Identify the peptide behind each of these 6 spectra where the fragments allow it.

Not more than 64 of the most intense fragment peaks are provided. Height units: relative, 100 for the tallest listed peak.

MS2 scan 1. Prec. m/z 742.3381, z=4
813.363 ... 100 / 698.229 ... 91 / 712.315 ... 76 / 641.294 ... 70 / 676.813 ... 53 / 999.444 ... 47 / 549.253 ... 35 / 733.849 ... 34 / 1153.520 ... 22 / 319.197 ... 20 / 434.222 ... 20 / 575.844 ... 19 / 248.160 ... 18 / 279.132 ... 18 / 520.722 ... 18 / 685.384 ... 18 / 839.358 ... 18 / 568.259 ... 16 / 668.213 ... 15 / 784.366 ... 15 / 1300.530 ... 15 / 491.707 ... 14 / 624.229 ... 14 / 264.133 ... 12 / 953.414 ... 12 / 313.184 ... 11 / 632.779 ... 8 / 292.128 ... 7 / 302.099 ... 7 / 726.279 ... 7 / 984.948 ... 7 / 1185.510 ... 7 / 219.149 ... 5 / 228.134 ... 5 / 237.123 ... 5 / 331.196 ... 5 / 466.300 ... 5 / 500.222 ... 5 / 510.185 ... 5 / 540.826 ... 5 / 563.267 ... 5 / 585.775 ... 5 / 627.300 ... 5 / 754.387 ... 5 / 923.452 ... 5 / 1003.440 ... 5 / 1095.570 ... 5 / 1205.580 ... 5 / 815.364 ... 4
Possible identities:
- SNPM(ox)N(deam)SLPPTAFPWSGFGAPDDDLDATK via the M+1 peak, probability 15%
- SN(deam)PM(ox)NSLPPTAFPWSGFGAPDDDLDATK via the M+1 peak, probability 15%
- SNPM(ox)NSLPPTAFPWSGFGAPDDDLDATK via the M+2 peak, probability 5%
Deamidation and a 13C precursor both add about 1 Da.
What each peak is (best match):
813.363 ... 100 (?) / 698.229 ... 91 (?) / 712.315 ... 76 (?) / 641.294 ... 70 (?) / 676.813 ... 53 (?) / 999.444 ... 47 (?) / 549.253 ... 35 (?) / 733.849 ... 34 (?) / 1153.520 ... 22 (?) / 319.197 ... 20 (y3) / 434.222 ... 20 (y4) / 575.844 ... 19 (?) / 248.160 ... 18 (y2) / 279.132 ... 18 (?) / 520.722 ... 18 (?) / 685.384 ... 18 (?) / 839.358 ... 18 (?) / 568.259 ... 16 (?) / 668.213 ... 15 (?) / 784.366 ... 15 (?) / 1300.530 ... 15 (?) / 491.707 ... 14 (?) / 624.229 ... 14 (?) / 264.133 ... 12 (?) / 953.414 ... 12 (?) / 313.184 ... 11 (?) / 632.779 ... 8 (y12^2) / 292.128 ... 7 (?) / 302.099 ... 7 (?) / 726.279 ... 7 (?) / 984.948 ... 7 (?) / 1185.510 ... 7 (?) / 219.149 ... 5 (?) / 228.134 ... 5 (?) / 237.123 ... 5 (?) / 331.196 ... 5 (?) / 466.300 ... 5 (?) / 500.222 ... 5 (?) / 510.185 ... 5 (?) / 540.826 ... 5 (?) / 563.267 ... 5 (?) / 585.775 ... 5 (?) / 627.300 ... 5 (?) / 754.387 ... 5 (?) / 923.452 ... 5 (?) / 1003.440 ... 5 (?) / 1095.570 ... 5 (?) / 1205.580 ... 5 (?) / 815.364 ... 4 (?)

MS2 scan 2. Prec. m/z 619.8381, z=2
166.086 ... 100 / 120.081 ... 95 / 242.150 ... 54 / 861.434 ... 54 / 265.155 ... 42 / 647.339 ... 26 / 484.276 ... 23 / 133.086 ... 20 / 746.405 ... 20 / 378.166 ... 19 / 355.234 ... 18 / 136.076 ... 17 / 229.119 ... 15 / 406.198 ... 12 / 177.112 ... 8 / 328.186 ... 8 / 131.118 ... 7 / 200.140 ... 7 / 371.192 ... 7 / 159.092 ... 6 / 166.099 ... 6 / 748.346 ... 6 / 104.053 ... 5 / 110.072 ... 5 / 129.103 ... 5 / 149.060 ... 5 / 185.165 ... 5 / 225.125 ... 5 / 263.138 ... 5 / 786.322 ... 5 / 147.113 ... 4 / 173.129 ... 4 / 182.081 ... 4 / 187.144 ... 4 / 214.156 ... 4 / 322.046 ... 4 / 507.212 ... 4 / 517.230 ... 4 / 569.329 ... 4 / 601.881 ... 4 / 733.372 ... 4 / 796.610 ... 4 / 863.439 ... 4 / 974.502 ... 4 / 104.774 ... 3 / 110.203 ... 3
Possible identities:
- LQLEYVDIVF, probability 99%
Modifications: none | Residues the ladder does not order: L1-Q2
What each peak is:
166.086 ... 100 (y1) / 120.081 ... 95 (imm(F)) / 242.150 ... 54 (b2) / 861.434 ... 54 (b7) / 265.155 ... 42 (y2) / 647.339 ... 26 (b5) / 484.276 ... 23 (b4) / 133.086 ... 20 (?) / 746.405 ... 20 (b6) / 378.166 ... 19 (int YVD) / 355.234 ... 18 (b3) / 136.076 ... 17 (imm(Y)) / 229.119 ... 15 (int DI) / 406.198 ... 12 (int LEY) / 177.112 ... 8 (?) / 328.186 ... 8 (int VDI) / 131.118 ... 7 (?) / 200.140 ... 7 (?) / 371.192 ... 7 (int QLE) / 159.092 ... 6 (?) / 166.099 ... 6 (?) / 748.346 ... 6 (?) / 104.053 ... 5 (?) / 110.072 ... 5 (?) / 129.103 ... 5 (?) / 149.060 ... 5 (?) / 185.165 ... 5 (?) / 225.125 ... 5 (b2-NH3) / 263.138 ... 5 (int YV) / 786.322 ... 5 (?) / 147.113 ... 4 (?) / 173.129 ... 4 (?) / 182.081 ... 4 (?) / 187.144 ... 4 (?) / 214.156 ... 4 (a2) / 322.046 ... 4 (?) / 507.212 ... 4 (?) / 517.230 ... 4 (?) / 569.329 ... 4 (?) / 601.881 ... 4 (?) / 733.372 ... 4 (?) / 796.610 ... 4 (?) / 863.439 ... 4 (?) / 974.502 ... 4 (?) / 104.774 ... 3 (?) / 110.203 ... 3 (?)

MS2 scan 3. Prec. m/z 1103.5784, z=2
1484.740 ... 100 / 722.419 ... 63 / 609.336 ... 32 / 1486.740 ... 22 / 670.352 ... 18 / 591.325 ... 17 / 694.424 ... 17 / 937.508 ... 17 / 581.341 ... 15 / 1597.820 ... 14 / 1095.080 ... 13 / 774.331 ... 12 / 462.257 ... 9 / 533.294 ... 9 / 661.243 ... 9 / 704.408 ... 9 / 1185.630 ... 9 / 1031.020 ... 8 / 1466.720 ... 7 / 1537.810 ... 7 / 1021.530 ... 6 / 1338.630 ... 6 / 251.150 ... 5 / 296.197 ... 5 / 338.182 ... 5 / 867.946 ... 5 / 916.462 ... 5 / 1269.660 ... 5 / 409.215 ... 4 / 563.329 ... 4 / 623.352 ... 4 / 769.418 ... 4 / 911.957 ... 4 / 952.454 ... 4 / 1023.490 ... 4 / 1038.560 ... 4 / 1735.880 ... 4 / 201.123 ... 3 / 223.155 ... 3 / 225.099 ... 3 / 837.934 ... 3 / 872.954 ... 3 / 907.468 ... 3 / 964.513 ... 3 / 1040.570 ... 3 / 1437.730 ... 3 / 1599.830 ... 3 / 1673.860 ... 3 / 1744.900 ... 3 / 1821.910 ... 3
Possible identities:
- VTLASHLPSDFTPAVHASLDK, probability 99%
Modifications: none | Residues the ladder does not order: V1-T2, L3-A4, P8-D10, P13-A14, L19-K21
What each peak is:
1484.740 ... 100 (y14) / 722.419 ... 63 (b7) / 609.336 ... 32 (b6) / 1486.740 ... 22 (?) / 670.352 ... 18 (y6) / 591.325 ... 17 (b6-H2O) / 694.424 ... 17 (a7) / 937.508 ... 17 (y9) / 581.341 ... 15 (a6) / 1597.820 ... 14 (y15) / 1095.080 ... 13 (?) / 774.331 ... 12 (?) / 462.257 ... 9 (y4) / 533.294 ... 9 (y5) / 661.243 ... 9 (?) / 704.408 ... 9 (b7-H2O) / 1185.630 ... 9 (y11) / 1031.020 ... 8 (?) / 1466.720 ... 7 (y14-H2O) / 1537.810 ... 7 (?) / 1021.530 ... 6 (b10) / 1338.630 ... 6 (?) / 251.150 ... 5 (int HL) / 296.197 ... 5 (b3-H2O) / 338.182 ... 5 (int SHL) / 867.946 ... 5 (y16^2) / 916.462 ... 5 (b18^2) / 1269.660 ... 5 (b12) / 409.215 ... 4 (?) / 563.329 ... 4 (?) / 623.352 ... 4 (?) / 769.418 ... 4 (y7) / 911.957 ... 4 (?) / 952.454 ... 4 (?) / 1023.490 ... 4 (?) / 1038.560 ... 4 (y10) / 1735.880 ... 4 (?) / 201.123 ... 3 (b2) / 223.155 ... 3 (int HL-CO) / 225.099 ... 3 (int SH) / 837.934 ... 3 (?) / 872.954 ... 3 (b17^2) / 907.468 ... 3 (b18-H2O^2) / 964.513 ... 3 (?) / 1040.570 ... 3 (?) / 1437.730 ... 3 (b14) / 1599.830 ... 3 (?) / 1673.860 ... 3 (b16) / 1744.900 ... 3 (b17) / 1821.910 ... 3 (y17)

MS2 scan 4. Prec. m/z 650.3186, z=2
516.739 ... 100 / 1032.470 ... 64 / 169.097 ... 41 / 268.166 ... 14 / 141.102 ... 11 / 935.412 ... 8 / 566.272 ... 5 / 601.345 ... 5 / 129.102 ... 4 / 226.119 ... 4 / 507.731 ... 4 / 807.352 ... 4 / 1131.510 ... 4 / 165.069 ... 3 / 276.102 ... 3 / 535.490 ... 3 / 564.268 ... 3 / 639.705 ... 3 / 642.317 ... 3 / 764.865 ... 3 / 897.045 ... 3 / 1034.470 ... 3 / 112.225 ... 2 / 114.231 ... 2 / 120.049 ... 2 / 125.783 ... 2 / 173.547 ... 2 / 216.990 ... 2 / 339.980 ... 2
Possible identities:
- APVPGAQN(deam)SSQSR, probability 70%
- APVPGAQ(deam)NSSQSR, probability 15%
Same sequence; the site is what is uncertain.
What each peak is (best match):
516.739 ... 100 (y10^2) / 1032.470 ... 64 (y10) / 169.097 ... 41 (b2) / 268.166 ... 14 (b3) / 141.102 ... 11 (a2) / 935.412 ... 8 (y9) / 566.272 ... 5 (y11^2) / 601.345 ... 5 (?) / 129.102 ... 4 (?) / 226.119 ... 4 (int PGA) / 507.731 ... 4 (y10-H2O^2) / 807.352 ... 4 (y7) / 1131.510 ... 4 (?) / 165.069 ... 3 (?) / 276.102 ... 3 (?) / 535.490 ... 3 (?) / 564.268 ... 3 (y5) / 639.705 ... 3 (?) / 642.317 ... 3 (?) / 764.865 ... 3 (?) / 897.045 ... 3 (?) / 1034.470 ... 3 (?) / 112.225 ... 2 (?) / 114.231 ... 2 (?) / 120.049 ... 2 (?) / 125.783 ... 2 (?) / 173.547 ... 2 (?) / 216.990 ... 2 (?) / 339.980 ... 2 (?)

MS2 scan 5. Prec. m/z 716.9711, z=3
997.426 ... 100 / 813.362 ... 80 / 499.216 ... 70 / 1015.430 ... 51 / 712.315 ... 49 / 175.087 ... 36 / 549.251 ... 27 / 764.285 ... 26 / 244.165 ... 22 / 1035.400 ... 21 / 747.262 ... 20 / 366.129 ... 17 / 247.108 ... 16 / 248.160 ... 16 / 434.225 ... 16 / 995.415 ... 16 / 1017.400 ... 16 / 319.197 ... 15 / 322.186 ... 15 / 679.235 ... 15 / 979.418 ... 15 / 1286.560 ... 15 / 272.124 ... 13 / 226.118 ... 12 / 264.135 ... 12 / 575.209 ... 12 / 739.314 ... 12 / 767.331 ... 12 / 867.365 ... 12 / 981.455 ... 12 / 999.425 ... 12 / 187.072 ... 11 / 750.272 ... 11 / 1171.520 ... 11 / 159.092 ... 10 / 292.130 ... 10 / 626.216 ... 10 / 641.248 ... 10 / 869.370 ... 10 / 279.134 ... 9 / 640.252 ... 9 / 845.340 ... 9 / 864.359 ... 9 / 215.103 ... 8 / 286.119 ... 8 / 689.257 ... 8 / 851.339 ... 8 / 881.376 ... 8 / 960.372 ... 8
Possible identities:
- SDYMEIQEGVNNSNEDFR via the M+2 peak, probability 90%
Modifications: none | Residues the ladder does not order: S1-Y3, M4-E5, I6-Q7, E8-V10, S13-D16, F17-R18
What each peak is:
997.426 ... 100 (?) / 813.362 ... 80 (?) / 499.216 ... 70 (?) / 1015.430 ... 51 (?) / 712.315 ... 49 (?) / 175.087 ... 36 (?) / 549.251 ... 27 (?) / 764.285 ... 26 (?) / 244.165 ... 22 (?) / 1035.400 ... 21 (b9-H2O) / 747.262 ... 20 (?) / 366.129 ... 17 (b3) / 247.108 ... 16 (?) / 248.160 ... 16 (?) / 434.225 ... 16 (?) / 995.415 ... 16 (y8) / 1017.400 ... 16 (?) / 319.197 ... 15 (?) / 322.186 ... 15 (y2) / 679.235 ... 15 (?) / 979.418 ... 15 (?) / 1286.560 ... 15 (?) / 272.124 ... 13 (?) / 226.118 ... 12 (?) / 264.135 ... 12 (?) / 575.209 ... 12 (?) / 739.314 ... 12 (?) / 767.331 ... 12 (y6) / 867.365 ... 12 (b7) / 981.455 ... 12 (?) / 999.425 ... 12 (?) / 187.072 ... 11 (?) / 750.272 ... 11 (?) / 1171.520 ... 11 (?) / 159.092 ... 10 (?) / 292.130 ... 10 (?) / 626.216 ... 10 (b5) / 641.248 ... 10 (?) / 869.370 ... 10 (?) / 279.134 ... 9 (?) / 640.252 ... 9 (?) / 845.340 ... 9 (?) / 864.359 ... 9 (y7-NH3) / 215.103 ... 8 (?) / 286.119 ... 8 (?) / 689.257 ... 8 (?) / 851.339 ... 8 (?) / 881.376 ... 8 (y7) / 960.372 ... 8 (?)

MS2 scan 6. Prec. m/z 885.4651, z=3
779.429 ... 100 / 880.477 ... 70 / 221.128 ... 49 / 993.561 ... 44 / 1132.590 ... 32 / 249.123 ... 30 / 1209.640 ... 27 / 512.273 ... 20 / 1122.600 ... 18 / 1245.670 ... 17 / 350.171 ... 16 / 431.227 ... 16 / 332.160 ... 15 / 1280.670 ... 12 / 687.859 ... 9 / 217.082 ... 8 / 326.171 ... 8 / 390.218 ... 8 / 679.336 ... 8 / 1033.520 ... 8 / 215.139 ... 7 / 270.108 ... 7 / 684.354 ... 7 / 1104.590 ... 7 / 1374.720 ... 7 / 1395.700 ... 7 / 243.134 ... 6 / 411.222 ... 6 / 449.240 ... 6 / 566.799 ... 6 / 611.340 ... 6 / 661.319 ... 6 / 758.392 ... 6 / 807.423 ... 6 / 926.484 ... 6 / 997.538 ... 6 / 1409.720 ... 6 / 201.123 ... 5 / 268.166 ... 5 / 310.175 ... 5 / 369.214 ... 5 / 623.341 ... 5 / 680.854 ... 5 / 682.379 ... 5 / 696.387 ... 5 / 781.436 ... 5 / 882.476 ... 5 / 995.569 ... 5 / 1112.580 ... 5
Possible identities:
- MPALLQPLEGSNASIVLWETMLLQ, probability 60%
What each peak is:
779.429 ... 100 (?) / 880.477 ... 70 (?) / 221.128 ... 49 (?) / 993.561 ... 44 (?) / 1132.590 ... 32 (y9) / 249.123 ... 30 (?) / 1209.640 ... 27 (?) / 512.273 ... 20 (?) / 1122.600 ... 18 (?) / 1245.670 ... 17 (y10) / 350.171 ... 16 (?) / 431.227 ... 16 (?) / 332.160 ... 15 (?) / 1280.670 ... 12 (?) / 687.859 ... 9 (?) / 217.082 ... 8 (?) / 326.171 ... 8 (?) / 390.218 ... 8 (?) / 679.336 ... 8 (?) / 1033.520 ... 8 (y8) / 215.139 ... 7 (?) / 270.108 ... 7 (?) / 684.354 ... 7 (?) / 1104.590 ... 7 (?) / 1374.720 ... 7 (?) / 1395.700 ... 7 (?) / 243.134 ... 6 (y2-NH3) / 411.222 ... 6 (?) / 449.240 ... 6 (?) / 566.799 ... 6 (?) / 611.340 ... 6 (?) / 661.319 ... 6 (?) / 758.392 ... 6 (?) / 807.423 ... 6 (?) / 926.484 ... 6 (?) / 997.538 ... 6 (?) / 1409.720 ... 6 (?) / 201.123 ... 5 (?) / 268.166 ... 5 (?) / 310.175 ... 5 (?) / 369.214 ... 5 (?) / 623.341 ... 5 (?) / 680.854 ... 5 (?) / 682.379 ... 5 (?) / 696.387 ... 5 (?) / 781.436 ... 5 (?) / 882.476 ... 5 (?) / 995.569 ... 5 (?) / 1112.580 ... 5 (?)

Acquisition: Sample origin: Mus musculus. Protease used: trypsin. Measurements were performed with Q Exactive as the instrument.